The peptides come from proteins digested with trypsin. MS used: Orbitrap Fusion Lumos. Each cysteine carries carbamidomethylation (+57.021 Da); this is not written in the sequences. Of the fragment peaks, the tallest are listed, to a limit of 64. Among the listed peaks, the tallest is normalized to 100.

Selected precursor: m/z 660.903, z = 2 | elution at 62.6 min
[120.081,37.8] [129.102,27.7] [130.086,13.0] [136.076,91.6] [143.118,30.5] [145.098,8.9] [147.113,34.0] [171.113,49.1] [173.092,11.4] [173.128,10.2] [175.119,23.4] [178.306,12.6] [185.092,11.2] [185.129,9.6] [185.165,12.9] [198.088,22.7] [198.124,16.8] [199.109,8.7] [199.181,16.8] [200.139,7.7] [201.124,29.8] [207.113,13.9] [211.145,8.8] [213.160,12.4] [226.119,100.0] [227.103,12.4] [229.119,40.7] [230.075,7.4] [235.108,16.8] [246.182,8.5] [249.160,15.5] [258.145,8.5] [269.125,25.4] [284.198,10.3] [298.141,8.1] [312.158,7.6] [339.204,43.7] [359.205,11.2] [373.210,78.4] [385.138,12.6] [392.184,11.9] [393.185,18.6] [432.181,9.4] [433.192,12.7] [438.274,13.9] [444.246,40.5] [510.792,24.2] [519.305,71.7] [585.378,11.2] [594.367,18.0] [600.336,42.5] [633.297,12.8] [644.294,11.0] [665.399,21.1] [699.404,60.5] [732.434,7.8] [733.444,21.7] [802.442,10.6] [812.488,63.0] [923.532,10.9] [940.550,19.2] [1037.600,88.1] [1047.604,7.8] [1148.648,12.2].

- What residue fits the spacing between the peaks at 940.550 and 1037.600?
  The gap is 97.050, which matches proline (P), residue mass 97.053.

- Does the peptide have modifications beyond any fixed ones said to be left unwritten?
  No modification to report.

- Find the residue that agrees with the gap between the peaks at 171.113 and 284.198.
  The peaks are 113.085 apart, matching leucine or isoleucine (L/I) with residue mass 113.084.

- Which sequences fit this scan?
  GLLPQLVGVAPEK - very high, 99%

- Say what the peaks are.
  129.10,y1-H2O+
130.09,y1-NH3+
143.12,a2+
147.11,y1+
171.11,b2+
185.17,internal-LV-CO
198.12,internal-PQ-CO
199.11,internal-PE-CO
211.15,internal-LP
213.16,internal-LV
226.12,internal-PQ
227.10,internal-PE
258.15,y2-H2O+
284.20,b3+
298.14,internal-APE
339.20,internal-LPQ
373.21,y3+
438.27,internal-PQLV
444.25,y4+
510.79,y10-NH3++
519.31,y10++
600.34,y6+
699.40,y7+
812.49,y8+
940.55,y9+
1037.60,y10+